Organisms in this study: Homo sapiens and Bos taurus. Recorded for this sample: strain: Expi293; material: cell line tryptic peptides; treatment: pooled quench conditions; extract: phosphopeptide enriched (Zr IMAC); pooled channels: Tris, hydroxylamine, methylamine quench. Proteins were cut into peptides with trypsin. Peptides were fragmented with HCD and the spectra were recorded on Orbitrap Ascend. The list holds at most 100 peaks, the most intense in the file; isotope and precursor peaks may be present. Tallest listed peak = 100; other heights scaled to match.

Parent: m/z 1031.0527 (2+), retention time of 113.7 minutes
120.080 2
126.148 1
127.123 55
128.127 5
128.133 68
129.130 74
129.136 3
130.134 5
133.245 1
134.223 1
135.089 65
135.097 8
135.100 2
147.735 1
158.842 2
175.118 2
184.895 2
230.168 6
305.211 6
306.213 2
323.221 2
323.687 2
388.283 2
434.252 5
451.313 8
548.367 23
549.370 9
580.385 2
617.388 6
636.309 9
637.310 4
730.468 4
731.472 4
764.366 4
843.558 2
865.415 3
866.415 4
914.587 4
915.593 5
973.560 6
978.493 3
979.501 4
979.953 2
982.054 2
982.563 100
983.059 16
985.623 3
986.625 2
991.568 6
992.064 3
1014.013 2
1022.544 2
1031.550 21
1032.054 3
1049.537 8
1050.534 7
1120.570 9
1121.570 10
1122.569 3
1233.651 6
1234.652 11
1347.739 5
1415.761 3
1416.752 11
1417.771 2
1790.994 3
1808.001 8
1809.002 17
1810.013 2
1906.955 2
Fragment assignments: 451.313 [y_1 +K(tmtpro)], 548.367 [y_2 +P], 434.252 [b_1 +(tmtpro)-E], 636.309 [b_3 +SD], 764.366 [b_4 +Q], 865.415 [b_5 +T], 978.493 [b_6 +L], 1049.537 [b_7 +A], 1120.570 [b_8 +A], 1233.651 [b_9 +L], 617.388 [y_3-H3PO4], 730.468 [y_4-H3PO4], 843.558 [y_5-H3PO4], 914.587 [y_6-H3PO4], 985.623 [y_7-H3PO4], 1415.761 [b_11-H3PO4], 982.054 [precursor-H3PO4^2], 1022.544 [precursor-NH3^2], 305.211 [intact tag], 127.123 [reporter], 128.127 [reporter], 128.133 [reporter], 129.130 [reporter], 129.136 [reporter], 130.134 [reporter], 306.213 [intact tag isotope], 549.370 [y_2 isotope], 637.310 [b_3 isotope], 866.415 [b_5 isotope], 915.593 [y_6-H3PO4 isotope], 986.625 [y_7-H3PO4 isotope], 1050.534 [b_7 isotope], 1121.570 [b_8 isotope], 1122.569 [b_8 2nd isotope]
Sequence: (tmtpro)-ESDQTLAALLS(ph)PK(tmtpro) (confidence 99%)
Modified residues: a TMTpro tag on the N-terminus, phosphorylation on S11 and a TMTpro tag on K13 | Mass error: -7.0 ppm | Bond coverage: 10 of 12 | Protein match: Protein SON (SON, P18583) | Protein's organism: Homo sapiens | Residues whose order the peaks leave open: S2-D3, L10-S11